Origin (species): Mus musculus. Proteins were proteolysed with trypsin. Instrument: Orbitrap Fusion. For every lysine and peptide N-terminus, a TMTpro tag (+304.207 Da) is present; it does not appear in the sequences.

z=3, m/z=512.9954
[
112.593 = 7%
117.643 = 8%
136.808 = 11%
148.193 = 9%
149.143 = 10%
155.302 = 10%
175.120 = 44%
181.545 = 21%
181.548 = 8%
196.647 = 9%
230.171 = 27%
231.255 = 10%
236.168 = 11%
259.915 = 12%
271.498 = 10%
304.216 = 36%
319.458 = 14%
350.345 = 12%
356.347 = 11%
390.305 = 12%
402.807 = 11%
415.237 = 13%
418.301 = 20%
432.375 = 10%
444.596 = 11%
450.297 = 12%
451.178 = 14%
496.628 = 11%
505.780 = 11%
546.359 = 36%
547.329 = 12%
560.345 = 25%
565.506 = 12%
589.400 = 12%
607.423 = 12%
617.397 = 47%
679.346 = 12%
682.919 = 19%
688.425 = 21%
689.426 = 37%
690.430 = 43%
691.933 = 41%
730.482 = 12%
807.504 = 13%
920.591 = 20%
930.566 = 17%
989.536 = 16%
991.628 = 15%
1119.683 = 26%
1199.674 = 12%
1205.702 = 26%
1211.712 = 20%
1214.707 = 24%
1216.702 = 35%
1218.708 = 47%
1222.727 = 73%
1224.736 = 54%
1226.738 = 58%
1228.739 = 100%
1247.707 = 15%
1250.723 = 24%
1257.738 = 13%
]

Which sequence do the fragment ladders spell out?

For the precursor at m/z 512.9954 in charge state 3+, the neutral mass is 1535.964 Da.

y series, C-terminal end first, starting from the mass of water plus a proton (19.018):
y1 175.120: +156.102 = R
y2 607.423: +432.303 = K(+304.21)
y4 807.504: +200.081 = a gap consistent with A + E, or C + P
y5 920.591: +113.087 = L/I
y6 991.628: +71.037 = A
y7 1119.683: +128.055 = Q
Beyond the last y ion, up to the whole peptide (MH+): 417.29 = L/I with the terminal +304.21

The b-ion series, read from the N-terminus, with a start of 1.007 (one proton):
b1 418.301: +417.294 = L/I with the terminal +304.21
b2 546.359: +128.058 = Q
b3 617.397: +71.038 = A
b4 730.482: +113.085 = L/I
b6 930.566: +200.084 = a gap consistent with A + E
Going from the last b ion to the whole peptide (MH+ minus water): 588.40 = a gap consistent with K(+304.21) + R

Sequence with mass gaps: LQAL{200.084}KR. L = Leu or Ile.

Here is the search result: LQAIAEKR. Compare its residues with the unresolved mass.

200.084 Da is AE, whose residues add up to 200.080.
Peptide mass: 1535.964 Da (calculated).

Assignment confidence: 85%
Next best: LQALAEKR (prob. 15%)
What each peak is (best match):
| m/z | ion |
|---|---|
| 175.120 | y1 |
| 304.216 | y2^2 |
| 390.305 | a1 |
| 418.301 | b1 |
| 546.359 | b2 |
| 560.345 | y7^2 |
| 589.400 | a3 |
| 607.423 | y2 |
| 617.397 | b3 |
| 730.482 | b4 |
| 807.504 | y4 |
| 920.591 | y5 |
| 930.566 | b6 |
| 991.628 | y6 |
| 1119.683 | y7 |